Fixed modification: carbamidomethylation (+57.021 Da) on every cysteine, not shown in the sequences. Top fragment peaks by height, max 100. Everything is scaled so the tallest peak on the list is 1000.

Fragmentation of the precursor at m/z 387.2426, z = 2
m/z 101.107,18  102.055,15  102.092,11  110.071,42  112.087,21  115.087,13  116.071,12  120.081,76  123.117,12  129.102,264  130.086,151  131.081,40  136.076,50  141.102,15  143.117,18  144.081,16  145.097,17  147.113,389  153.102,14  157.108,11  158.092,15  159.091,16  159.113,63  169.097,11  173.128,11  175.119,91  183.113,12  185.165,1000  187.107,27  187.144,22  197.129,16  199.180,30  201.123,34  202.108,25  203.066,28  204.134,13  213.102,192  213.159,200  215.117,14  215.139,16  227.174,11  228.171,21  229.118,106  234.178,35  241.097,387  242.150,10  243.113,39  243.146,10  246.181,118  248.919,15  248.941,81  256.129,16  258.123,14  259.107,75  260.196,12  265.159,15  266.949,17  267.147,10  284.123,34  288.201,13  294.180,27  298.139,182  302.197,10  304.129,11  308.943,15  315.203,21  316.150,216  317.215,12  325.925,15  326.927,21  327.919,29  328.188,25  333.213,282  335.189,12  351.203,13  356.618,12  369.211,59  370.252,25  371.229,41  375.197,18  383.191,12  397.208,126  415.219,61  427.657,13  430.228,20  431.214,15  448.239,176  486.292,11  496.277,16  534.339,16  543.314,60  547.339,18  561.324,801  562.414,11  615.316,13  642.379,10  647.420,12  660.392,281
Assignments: 147.113 [y(1) +K], 246.181 [y(2) +V], 333.213 [y(3) +S], 448.239 [y(4) +D], 561.324 [y(5) +L], 660.392 [y(6) +V], 213.159 [b(2) +LV], 129.102 [y(1)-H2O], 130.086 [y(1)-NH3], 228.171 [y(2)-H2O], 315.203 [y(3)-H2O], 430.228 [y(4)-H2O], 431.214 [y(4)-NH3], 543.314 [y(5)-H2O], 642.379 [y(6)-H2O], 185.165 [a(2)], 159.113 [internal SV-CO], 169.097 [internal SV-H2O], 187.107 [internal SV], 201.123 [internal LD-CO], 203.066 [internal DS], 229.118 [internal LD], 298.139 [internal LDS-H2O], 316.150 [internal LDS], 328.188 [internal VLD], 415.219 [internal VLDS], 101.107 [K immonium]
Peptide call: LVLDSVK [very strong, 99%]
Modifications: none | Backbone bonds with an ion: 6 of 6 | From protein: Tubulin-specific chaperone A (TBCA, O75347) | Protein positions: 99-105 | Measured neutral mass: 772.471 Da | Residues whose order the peaks leave open: none

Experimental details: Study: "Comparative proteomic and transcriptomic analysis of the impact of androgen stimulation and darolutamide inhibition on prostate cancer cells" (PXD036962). Sampled organism(s): Homo sapiens. Conditions of this sample: strain: VCaP; material: prostate cancer cell line. Peptides were produced with trypsin as the protease. Recorded with HCD fragmentation (instrument: Q Exactive Plus).